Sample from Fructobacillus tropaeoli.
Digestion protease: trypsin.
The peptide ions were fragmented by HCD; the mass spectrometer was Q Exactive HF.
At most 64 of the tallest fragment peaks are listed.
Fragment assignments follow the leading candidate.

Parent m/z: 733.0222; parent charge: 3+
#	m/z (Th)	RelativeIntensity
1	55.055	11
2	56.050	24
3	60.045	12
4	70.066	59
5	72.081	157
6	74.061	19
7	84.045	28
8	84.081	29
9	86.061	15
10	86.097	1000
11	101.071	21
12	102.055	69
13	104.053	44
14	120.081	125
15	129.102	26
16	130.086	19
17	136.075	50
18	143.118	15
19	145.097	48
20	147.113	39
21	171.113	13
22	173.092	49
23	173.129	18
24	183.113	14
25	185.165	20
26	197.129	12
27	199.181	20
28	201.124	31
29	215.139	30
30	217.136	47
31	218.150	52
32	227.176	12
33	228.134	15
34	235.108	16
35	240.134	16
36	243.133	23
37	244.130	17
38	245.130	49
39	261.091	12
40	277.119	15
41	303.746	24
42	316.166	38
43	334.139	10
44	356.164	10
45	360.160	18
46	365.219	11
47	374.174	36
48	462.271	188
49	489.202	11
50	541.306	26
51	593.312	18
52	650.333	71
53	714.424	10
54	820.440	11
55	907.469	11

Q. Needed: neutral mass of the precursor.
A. 2196.045 Da = 3 × (m/z − 1.00728).

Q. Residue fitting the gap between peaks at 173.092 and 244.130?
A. The step is 71.038; alanine (A) has residue mass 71.037 and matches it.

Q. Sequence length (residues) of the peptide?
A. It has 21 residues.

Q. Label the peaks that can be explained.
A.
ion	m/z
immonium S	60.045
immonium P	70.066
y1²⁺	74.061
immonium E-H2O	84.045
immonium K-NH3	84.081
immonium L/I	86.097
immonium E	102.055
immonium M	104.053
immonium F	120.081
y1-H2O	129.102
y1-NH3	130.086
int(GL-CO)	143.118
a2	145.097
y1	147.113
int(GL)	171.113
b2	173.092
y3²⁺	183.113
int(LL-CO)	199.181
y2-NH3	201.124
int(EL-CO)	215.139
y2	218.150
int(LL)	227.176
int(GLG)	228.134
int(EL)	243.133
b3	244.130
int(PF)	245.130
int(FE)	277.119
int(PFA)	316.166
int(EGF)	334.139
y3	365.219
y4	462.271
y5	593.312
y6	650.333
y8	820.440
y9	907.469

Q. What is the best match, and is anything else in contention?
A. {"TAANDEEGFELLSGLGMPFAK": "confident"}

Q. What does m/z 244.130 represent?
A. m/z 244.130 = b3; the first 3 residues (TAA), charge 1+.